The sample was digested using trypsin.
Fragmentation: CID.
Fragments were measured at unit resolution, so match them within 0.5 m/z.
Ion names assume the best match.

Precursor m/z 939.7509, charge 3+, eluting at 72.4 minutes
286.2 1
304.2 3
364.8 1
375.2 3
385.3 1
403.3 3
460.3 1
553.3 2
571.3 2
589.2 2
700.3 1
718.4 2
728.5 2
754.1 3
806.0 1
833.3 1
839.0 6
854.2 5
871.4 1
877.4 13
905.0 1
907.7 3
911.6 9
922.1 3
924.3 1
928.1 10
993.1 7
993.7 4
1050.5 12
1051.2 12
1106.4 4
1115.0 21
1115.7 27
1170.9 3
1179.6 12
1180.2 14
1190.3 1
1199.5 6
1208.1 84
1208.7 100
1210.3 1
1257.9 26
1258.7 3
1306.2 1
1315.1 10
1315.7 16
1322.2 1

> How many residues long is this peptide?
24 residues.

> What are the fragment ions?
304.2 = b3; 375.2 = a4; 403.3 = b4; 460.3 = b5; 589.2 = b6; 718.4 = b7; 728.5 = y5; 754.1 = y12^2+; 839.0 = y21^3+; 854.2 = y14^2+; 877.4 = y22^3+; 911.6 = y15^2+; 993.1 = y16^2+; 1050.5 = y17^2+; 1115.0 = y18^2+; 1179.6 = y19^2+; 1208.1 = y20^2+; 1257.9 = y21^2+; 1315.1 = y22^2+

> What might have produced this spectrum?
#1 STDVGEEDYDSLTFSQTVDKFYDR, 99%

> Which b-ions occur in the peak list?
b3, b4, b5, b6 and b7.

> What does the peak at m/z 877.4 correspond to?
The signal at m/z 877.4 is annotated y22^3+: the last 22 residues (DVGEEDYDSLTFSQTVDKFYDR), charge 3+.

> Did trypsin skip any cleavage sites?
1 skipped, after K20.

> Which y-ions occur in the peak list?
y5, y12, y14, y15, y16, y17, y18, y19, y20, y21 and y22.